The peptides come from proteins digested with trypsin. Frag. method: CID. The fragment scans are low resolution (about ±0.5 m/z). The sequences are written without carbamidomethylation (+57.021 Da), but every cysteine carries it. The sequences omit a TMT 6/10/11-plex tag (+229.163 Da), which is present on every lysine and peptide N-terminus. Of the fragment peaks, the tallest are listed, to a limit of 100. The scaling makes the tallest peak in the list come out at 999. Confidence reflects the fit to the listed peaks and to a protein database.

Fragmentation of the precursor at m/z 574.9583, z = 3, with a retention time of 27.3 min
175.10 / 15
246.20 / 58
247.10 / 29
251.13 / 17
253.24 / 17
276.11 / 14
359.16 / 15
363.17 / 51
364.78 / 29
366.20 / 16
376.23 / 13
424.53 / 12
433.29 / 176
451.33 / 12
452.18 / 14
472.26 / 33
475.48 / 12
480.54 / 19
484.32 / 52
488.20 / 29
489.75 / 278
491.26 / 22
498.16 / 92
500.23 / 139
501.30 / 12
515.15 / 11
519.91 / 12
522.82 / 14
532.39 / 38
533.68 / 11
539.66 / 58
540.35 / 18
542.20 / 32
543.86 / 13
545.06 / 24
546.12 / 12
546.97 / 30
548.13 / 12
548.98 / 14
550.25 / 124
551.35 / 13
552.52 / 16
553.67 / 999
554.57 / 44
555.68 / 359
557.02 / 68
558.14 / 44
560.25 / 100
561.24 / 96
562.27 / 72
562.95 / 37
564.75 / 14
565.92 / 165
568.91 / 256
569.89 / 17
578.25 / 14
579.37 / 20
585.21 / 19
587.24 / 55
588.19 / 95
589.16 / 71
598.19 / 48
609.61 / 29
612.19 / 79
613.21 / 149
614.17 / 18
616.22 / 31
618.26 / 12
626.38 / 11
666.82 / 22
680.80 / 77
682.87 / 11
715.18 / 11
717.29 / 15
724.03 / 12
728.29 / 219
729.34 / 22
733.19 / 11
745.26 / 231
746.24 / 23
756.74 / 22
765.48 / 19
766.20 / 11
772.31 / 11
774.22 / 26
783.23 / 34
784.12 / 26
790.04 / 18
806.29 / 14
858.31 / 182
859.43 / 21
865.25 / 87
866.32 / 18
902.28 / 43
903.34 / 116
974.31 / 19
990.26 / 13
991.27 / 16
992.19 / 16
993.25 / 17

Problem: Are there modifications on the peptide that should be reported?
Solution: Negative.

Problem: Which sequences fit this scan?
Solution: EEQELHDIHSTR [0.99]

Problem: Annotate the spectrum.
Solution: y_3 (363.17); y_6^2+ (364.78); y_7^2+ (433.29); b_2 (488.20); b_6^2+ (498.16); y_4 (500.23); y_4 iso1 (501.30); b_7^2+ (555.68); parent-H2O^3+ (568.91); a_3 (588.19); b_3-H2O (598.19); b_8^2+ (612.19); y_5 (613.21); y_5 iso1 (614.17); b_3 (616.22); b_9^2+ (680.80); y_6 (728.29); y_6 iso1 (729.34); b_4 (745.26); b_4 iso1 (746.24); b_5 (858.31); b_5 iso1 (859.43); y_7 (865.25); y_7 iso1 (866.32)

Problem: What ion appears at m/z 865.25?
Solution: m/z: 865.25 | Ion: y_7 | Description: the last 7 residues (HDIHSTR), charge 1+

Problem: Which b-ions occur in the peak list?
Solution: b2, b3, b4, b5, b6, b7, b8 and b9.